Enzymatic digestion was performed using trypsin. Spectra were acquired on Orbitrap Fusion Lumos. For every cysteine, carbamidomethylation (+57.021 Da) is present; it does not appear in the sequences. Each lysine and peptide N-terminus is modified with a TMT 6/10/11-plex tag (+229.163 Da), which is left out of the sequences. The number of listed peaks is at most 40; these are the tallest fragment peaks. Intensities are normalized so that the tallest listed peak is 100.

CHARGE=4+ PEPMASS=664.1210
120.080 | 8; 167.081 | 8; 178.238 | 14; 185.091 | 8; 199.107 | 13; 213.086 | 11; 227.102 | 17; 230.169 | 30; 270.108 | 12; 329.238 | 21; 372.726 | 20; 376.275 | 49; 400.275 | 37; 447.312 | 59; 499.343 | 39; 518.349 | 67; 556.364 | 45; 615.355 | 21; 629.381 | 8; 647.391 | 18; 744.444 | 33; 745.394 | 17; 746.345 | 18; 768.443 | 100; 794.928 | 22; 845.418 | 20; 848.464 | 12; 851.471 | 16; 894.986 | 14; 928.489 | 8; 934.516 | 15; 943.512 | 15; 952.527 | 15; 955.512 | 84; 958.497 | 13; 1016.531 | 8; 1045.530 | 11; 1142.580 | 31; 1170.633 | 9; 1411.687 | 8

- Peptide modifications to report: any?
  No modification to report.

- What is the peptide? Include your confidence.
  VAVGPDPSLVYRPDVDPEAAK (confident, 99%)

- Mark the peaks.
  internal PS-H2O at 167.08, internal PS at 185.09, internal PE-CO at 199.11, internal PD at 213.09, internal PE at 227.10, intact tag at 230.17, internal GPD at 270.11, b1 at 329.24, y5 2+ at 372.73, y1 at 376.28, b2 at 400.28, y2 at 447.31, b3 at 499.34, y3 at 518.35, b4 at 556.36, y4-H2O at 629.38, y4 at 647.39, y5 at 744.44, y11 2+ at 745.39, b6 at 768.44, y12 2+ at 794.93, b14 2+ at 848.46, y13 2+ at 851.47, y14 2+ at 894.99, b8-H2O at 934.52, y15 2+ at 943.51, b8 at 952.53, b16 2+ at 955.51

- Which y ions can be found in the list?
  y1, y2, y3, y4, y5, y11, y12, y13, y14 and y15.

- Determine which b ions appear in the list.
  b1, b2, b3, b4, b6, b8, b14 and b16.

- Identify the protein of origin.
  Inositol oxygenase (MIOX, A0ABI7ZJD1), residues 3 to 23.